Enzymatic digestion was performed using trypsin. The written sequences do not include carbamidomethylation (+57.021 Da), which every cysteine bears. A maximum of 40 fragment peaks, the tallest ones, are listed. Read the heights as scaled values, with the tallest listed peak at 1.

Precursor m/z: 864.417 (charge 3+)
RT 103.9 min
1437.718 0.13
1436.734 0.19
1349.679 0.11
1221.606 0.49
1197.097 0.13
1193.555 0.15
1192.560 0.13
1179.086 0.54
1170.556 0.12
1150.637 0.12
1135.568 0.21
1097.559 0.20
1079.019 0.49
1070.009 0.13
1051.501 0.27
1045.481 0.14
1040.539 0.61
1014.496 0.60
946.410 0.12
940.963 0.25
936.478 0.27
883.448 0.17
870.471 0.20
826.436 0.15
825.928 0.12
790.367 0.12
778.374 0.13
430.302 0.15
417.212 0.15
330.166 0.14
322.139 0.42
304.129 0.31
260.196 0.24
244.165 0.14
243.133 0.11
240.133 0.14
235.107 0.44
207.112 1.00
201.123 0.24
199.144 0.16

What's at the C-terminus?
Lysine, K.

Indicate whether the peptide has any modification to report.
The answer is no.

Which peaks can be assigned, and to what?
| m/z | ion |
|---|---|
| 260.196 | y2 |
| 430.302 | y4 |
| 936.478 | y8 |
| 1051.501 | y9 |
| 1221.606 | y11 |
| 1436.734 | y13 |
| 825.928 | y15++ |
| 883.448 | y16++ |
| 940.963 | y17++ |
| 1014.496 | y18++ |
| 1079.019 | y19++ |
| 1135.568 | y20++ |
| 1179.086 | y21++ |
| 235.107 | b2 |
| 322.139 | b3 |
| 1070.009 | y19-H2O++ |
| 1170.556 | y21-NH3++ |
| 304.129 | b3-H2O |
| 417.212 | b4-H2O |
| 207.112 | a2 |
| 201.123 | internal SL |
| 243.133 | internal LE |
| 330.166 | internal SLE |
| 826.436 | y15++ isotope |

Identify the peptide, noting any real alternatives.
#1 AYSLEFDDTLSKGLDYNNDAVIK, probable

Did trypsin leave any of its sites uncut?
After K12; 1 in total.